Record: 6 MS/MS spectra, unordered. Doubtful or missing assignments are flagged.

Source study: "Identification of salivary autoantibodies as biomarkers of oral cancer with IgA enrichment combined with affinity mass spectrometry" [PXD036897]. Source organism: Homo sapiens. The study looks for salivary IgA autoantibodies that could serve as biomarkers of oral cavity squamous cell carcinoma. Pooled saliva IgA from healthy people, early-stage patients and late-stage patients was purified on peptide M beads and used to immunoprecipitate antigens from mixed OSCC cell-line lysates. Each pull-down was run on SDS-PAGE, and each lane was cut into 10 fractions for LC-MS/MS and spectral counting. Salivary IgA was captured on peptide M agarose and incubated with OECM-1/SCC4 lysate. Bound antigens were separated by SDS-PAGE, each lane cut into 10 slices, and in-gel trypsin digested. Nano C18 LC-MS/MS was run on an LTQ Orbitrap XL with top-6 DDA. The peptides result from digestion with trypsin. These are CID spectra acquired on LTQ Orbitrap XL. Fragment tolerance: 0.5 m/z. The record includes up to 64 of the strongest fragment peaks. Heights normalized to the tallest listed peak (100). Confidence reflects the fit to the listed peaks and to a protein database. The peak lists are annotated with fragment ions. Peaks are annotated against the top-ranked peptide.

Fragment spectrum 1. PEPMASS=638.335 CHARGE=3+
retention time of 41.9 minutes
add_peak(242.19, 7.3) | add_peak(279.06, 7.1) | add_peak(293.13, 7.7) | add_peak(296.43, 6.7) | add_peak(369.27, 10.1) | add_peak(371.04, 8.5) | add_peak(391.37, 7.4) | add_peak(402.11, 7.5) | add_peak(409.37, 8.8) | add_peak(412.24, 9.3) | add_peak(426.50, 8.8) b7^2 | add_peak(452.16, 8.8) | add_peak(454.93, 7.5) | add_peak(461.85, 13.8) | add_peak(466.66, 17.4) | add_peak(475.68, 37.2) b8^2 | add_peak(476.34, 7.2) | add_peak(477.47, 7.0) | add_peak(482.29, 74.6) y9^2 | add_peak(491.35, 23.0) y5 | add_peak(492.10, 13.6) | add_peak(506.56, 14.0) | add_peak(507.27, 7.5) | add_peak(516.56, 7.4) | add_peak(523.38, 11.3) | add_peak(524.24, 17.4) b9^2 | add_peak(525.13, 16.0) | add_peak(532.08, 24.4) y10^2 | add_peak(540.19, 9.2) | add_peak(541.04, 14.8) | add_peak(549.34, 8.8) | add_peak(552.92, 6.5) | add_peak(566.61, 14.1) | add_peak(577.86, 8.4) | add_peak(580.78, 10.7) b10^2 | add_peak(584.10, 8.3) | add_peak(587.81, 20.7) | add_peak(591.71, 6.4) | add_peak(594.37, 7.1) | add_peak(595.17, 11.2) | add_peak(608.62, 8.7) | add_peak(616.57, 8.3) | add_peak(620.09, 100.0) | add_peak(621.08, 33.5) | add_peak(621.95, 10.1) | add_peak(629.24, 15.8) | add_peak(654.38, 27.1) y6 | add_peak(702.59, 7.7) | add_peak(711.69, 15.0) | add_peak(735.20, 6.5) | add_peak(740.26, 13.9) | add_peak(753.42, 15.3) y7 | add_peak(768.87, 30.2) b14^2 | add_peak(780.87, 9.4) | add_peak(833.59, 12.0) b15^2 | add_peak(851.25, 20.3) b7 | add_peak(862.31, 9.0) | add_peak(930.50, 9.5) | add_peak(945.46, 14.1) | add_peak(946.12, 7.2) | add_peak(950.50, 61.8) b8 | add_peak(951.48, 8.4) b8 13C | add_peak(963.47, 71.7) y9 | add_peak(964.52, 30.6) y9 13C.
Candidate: NKC(+71.04)YTAVVPLVYGGETK
Conf.: 0.65
Not ruled out: something else 0.35

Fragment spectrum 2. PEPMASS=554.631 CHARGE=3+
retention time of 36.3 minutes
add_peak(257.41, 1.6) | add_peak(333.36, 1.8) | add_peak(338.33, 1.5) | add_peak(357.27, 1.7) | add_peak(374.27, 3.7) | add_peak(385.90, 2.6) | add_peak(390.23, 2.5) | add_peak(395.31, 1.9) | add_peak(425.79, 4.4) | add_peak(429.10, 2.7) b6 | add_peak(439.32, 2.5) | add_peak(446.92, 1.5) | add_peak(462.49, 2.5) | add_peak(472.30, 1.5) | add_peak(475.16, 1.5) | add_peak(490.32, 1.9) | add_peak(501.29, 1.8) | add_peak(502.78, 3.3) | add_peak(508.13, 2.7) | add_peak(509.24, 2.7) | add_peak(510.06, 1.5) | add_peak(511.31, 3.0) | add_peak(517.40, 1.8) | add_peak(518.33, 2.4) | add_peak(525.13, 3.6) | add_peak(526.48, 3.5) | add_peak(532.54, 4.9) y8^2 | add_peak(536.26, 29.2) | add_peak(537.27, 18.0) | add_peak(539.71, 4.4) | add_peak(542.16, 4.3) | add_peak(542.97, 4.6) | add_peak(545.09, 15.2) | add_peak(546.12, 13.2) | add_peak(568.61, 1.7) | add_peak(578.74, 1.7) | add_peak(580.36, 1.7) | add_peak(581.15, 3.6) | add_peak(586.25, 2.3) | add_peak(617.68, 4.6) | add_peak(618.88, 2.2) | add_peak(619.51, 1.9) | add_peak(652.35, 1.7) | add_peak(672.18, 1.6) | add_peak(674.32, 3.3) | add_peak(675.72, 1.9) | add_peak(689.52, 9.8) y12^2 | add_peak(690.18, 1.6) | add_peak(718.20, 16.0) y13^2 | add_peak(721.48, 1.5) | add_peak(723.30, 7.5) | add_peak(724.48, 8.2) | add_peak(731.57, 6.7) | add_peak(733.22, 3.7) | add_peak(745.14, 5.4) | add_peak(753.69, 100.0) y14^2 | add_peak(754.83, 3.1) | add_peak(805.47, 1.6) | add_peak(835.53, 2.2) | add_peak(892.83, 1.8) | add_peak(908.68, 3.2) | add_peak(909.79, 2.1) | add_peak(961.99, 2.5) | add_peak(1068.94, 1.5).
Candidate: GVAGGSVAVLC(+71.04)PYNRK
Conf.: 0.30
Not ruled out: something else 0.70

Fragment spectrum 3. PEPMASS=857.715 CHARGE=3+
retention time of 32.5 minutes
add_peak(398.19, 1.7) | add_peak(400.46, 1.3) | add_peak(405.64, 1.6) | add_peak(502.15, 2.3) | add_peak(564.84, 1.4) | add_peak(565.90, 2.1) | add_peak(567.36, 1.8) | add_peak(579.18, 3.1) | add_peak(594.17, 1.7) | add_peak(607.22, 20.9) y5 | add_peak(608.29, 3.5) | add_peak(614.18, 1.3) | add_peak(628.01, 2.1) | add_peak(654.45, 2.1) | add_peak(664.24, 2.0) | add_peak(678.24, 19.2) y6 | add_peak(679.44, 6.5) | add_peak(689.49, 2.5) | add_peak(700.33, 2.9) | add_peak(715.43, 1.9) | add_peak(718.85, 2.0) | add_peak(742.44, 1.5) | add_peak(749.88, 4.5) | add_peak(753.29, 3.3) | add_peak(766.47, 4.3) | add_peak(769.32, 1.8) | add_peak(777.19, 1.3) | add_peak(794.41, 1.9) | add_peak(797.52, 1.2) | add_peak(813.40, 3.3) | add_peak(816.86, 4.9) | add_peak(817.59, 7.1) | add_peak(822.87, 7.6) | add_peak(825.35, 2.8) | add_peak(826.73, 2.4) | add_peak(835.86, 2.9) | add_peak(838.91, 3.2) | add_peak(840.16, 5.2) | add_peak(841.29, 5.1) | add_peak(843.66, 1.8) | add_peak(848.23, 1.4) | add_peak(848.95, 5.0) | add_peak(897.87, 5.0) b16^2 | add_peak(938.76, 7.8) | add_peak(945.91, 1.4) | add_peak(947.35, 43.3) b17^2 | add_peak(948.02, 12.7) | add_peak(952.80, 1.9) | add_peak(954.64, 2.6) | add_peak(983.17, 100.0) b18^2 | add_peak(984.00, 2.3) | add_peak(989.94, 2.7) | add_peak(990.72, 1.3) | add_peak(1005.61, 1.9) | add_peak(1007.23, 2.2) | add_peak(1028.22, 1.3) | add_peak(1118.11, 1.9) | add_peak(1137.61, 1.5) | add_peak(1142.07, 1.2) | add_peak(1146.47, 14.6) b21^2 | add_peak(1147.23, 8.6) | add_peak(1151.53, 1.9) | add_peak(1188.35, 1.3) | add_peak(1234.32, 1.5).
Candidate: SYSC(+57.02)QVTHEGSTVEKTVAPTEC(+71.04)S
Conf.: 0.40
Not ruled out: something else 0.60

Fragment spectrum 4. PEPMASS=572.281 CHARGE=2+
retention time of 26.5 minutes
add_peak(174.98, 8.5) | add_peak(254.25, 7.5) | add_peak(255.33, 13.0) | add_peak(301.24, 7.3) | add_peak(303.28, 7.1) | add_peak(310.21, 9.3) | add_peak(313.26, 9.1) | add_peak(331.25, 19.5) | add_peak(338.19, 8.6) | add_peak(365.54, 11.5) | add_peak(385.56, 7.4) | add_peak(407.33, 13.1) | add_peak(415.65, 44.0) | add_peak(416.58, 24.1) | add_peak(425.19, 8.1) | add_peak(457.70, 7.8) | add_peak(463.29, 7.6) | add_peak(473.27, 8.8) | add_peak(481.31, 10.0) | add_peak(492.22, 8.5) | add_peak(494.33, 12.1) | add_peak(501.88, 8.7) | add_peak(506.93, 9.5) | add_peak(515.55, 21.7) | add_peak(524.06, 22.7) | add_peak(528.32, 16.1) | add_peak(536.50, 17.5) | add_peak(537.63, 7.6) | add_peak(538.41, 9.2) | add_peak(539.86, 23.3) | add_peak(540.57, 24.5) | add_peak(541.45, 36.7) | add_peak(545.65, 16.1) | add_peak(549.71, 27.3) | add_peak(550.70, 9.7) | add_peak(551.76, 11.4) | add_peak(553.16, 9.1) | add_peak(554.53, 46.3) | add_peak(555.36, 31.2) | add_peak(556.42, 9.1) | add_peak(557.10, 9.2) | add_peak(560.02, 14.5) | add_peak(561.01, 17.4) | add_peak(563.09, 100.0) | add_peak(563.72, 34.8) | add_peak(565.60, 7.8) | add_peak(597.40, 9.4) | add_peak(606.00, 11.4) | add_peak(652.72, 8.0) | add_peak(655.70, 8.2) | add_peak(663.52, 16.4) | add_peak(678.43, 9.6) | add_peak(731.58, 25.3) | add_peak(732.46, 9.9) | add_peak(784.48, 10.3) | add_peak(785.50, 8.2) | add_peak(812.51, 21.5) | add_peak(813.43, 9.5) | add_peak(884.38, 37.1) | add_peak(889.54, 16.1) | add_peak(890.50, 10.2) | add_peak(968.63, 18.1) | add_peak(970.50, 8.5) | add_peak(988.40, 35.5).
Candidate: unknown

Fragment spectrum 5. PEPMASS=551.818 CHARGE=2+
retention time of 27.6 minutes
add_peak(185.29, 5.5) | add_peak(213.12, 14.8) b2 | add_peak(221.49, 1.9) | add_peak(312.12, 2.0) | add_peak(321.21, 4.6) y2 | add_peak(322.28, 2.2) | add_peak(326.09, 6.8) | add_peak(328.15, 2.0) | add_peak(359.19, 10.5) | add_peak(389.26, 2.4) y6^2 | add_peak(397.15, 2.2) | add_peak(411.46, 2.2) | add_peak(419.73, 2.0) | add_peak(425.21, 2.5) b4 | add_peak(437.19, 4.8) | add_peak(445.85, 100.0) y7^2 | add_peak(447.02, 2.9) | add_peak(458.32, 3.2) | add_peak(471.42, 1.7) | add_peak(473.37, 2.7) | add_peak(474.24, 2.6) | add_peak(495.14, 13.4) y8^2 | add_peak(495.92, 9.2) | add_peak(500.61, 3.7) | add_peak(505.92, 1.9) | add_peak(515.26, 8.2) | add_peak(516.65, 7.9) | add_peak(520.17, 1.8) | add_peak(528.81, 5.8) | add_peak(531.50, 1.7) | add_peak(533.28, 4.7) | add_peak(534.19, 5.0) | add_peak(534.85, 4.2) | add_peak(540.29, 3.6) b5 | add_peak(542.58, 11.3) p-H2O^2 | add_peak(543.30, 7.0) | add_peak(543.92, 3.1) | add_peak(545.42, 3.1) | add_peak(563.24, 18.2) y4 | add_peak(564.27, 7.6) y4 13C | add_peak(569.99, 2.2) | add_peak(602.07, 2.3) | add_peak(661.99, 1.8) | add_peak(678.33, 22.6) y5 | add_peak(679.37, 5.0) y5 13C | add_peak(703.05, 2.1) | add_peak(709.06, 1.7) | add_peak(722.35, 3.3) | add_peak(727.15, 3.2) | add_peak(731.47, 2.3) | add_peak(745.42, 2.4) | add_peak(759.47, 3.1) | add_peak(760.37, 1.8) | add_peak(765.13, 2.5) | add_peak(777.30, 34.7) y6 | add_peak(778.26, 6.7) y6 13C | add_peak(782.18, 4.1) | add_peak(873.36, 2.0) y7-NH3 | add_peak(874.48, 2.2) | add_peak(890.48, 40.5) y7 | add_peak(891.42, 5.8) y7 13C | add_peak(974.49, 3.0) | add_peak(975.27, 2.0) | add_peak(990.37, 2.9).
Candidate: IVLVDNKC(+71.04)K
Conf.: 0.75
Not ruled out: something else 0.25

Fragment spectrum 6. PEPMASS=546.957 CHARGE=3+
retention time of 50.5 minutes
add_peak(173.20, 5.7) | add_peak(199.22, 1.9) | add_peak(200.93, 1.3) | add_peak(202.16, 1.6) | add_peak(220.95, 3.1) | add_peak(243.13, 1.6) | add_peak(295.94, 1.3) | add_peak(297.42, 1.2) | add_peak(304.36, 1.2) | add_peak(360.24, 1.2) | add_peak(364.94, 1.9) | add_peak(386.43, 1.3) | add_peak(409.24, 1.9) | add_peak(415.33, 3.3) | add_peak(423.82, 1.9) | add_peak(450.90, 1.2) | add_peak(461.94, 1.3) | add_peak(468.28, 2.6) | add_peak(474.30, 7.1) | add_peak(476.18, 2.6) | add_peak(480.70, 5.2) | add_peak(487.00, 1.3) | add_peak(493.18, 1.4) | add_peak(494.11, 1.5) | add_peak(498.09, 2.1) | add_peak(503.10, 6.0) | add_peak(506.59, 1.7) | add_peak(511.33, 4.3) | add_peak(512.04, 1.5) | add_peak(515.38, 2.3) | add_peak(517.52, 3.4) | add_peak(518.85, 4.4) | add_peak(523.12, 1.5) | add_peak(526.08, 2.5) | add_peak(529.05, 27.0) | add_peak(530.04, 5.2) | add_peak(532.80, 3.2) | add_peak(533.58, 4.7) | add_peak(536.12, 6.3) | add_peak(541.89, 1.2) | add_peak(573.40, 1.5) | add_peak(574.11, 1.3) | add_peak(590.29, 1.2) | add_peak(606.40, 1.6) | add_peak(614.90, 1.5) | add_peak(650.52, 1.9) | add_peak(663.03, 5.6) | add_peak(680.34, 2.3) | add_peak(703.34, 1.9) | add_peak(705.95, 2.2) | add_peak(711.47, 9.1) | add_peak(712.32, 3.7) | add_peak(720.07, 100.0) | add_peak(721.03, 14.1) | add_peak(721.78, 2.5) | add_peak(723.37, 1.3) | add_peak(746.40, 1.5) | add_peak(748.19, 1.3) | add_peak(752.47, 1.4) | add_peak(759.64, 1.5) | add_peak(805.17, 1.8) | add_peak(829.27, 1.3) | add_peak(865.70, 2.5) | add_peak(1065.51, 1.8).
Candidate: no reliable match